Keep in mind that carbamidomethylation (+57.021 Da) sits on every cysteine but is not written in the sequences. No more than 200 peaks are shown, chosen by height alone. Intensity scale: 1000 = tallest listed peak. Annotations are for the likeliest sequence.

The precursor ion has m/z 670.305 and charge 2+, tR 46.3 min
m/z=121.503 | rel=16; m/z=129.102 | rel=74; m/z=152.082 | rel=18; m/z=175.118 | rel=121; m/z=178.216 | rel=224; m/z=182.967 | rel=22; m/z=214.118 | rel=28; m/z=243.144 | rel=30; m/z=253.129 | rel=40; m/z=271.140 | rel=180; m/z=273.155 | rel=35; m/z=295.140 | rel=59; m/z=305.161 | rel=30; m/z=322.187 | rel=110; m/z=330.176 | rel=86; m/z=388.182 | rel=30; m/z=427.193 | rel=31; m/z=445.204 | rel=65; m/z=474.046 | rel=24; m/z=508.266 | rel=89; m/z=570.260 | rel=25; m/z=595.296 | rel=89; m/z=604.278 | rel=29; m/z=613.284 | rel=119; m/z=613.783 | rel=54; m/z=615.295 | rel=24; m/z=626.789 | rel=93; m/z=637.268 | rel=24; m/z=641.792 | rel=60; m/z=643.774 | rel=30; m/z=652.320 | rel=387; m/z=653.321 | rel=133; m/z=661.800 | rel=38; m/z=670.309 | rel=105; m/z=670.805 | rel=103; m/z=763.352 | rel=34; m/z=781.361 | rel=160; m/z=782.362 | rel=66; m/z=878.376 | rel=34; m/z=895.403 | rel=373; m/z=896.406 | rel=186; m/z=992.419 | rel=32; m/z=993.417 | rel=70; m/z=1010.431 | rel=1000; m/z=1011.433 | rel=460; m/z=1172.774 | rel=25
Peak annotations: y1 at 175.12 | y2 at 322.19 | y3 at 508.27 | y4 at 595.30 | y5 at 652.32 | y6 at 781.36 | y7 at 895.40 | y8 at 1010.43 | y9^2 at 626.79 | b2 at 330.18 | b3 at 445.20 | y2-17 at 305.16 | y6-18 at 763.35 | y7-17 at 878.38 | y8-18 at 992.42 | b3-18 at 427.19 | y5 iso1 at 653.32 | y6 iso1 at 782.36 | y7 iso1 at 896.41 | y8 iso1 at 1011.43
Top candidate: SK[+114.0429]DNEGSWFR [very strong, 99%]
Mods: a diglycine remnant of ubiquitin on K2
Monoisotopic mass: 1338.5953 Da
Cleavages seen: 9 of 9
Source protein: Protein NipSnap homolog 1 (NIPSNAP1, Q9BPW8)
Location: 36-45

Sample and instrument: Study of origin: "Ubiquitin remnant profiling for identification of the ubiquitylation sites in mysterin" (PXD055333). The sample was obtained from Homo sapiens. Recorded for this sample: strain: HEK293T; material: cells; genotype: mysterin RING finger and ATPase mutant (H4014N/K2426A/K2775A) overexpression; extract: K-ε-GG ubiquitin remnant peptide enrichment. The proteins had been digested by trypsin. The peptide ions were fragmented by HCD; the mass spectrometer was Orbitrap Fusion Lumos.